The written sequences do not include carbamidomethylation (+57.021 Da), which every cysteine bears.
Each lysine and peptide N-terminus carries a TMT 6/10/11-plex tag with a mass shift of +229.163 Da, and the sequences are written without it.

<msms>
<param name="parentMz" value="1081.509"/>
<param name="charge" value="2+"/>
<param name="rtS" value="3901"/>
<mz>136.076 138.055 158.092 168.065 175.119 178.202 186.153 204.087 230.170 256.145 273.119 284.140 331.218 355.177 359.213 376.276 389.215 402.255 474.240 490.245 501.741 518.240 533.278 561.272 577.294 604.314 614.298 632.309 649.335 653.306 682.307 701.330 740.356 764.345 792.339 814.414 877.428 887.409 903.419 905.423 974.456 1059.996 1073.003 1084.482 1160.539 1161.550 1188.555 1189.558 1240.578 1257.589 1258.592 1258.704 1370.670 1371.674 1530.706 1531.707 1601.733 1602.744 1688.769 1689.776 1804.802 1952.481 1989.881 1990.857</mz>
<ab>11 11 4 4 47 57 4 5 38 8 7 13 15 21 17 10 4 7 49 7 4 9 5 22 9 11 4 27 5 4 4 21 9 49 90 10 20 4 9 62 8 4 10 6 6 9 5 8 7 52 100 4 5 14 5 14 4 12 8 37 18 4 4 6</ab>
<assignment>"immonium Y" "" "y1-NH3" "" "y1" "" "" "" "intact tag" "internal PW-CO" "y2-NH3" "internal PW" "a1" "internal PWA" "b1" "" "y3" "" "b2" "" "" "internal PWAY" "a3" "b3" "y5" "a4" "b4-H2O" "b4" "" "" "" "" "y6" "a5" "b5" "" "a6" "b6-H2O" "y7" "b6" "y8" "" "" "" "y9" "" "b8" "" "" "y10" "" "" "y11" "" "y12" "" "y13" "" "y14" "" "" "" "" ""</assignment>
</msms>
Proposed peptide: EDSACIPWAYYSTVDR (0.99)
Modified residues: only the fixed ones | Molecular formula: C93[13C]4H141N22[15N]O31S | Calculated monoisotopic mass: 2160.9989 Da | Matched intensity: 62% | Backbone bonds with an ion: 13 of 15 | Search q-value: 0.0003 | From protein: Ceruloplasmin (Cp, Q61147) | Residues: 865-880 | Organism: Mus musculus | Precursor neutral mass: 2161.003 Da | Residues whose order the peaks leave open: S12-T13, V14-D15

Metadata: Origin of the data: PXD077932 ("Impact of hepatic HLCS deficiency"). Biological source: Mus musculus. Sample details: run type: fraction series; material: liver; genotype: Hlcs floxed; time: 24 h fasted; tmt mix: eGFP-injected control and iCre-injected Hlcs liver knockout; fraction: 15. The sample was digested using trypsin. Acquisition details: instrument Orbitrap Fusion Lumos, fragmentation HCD.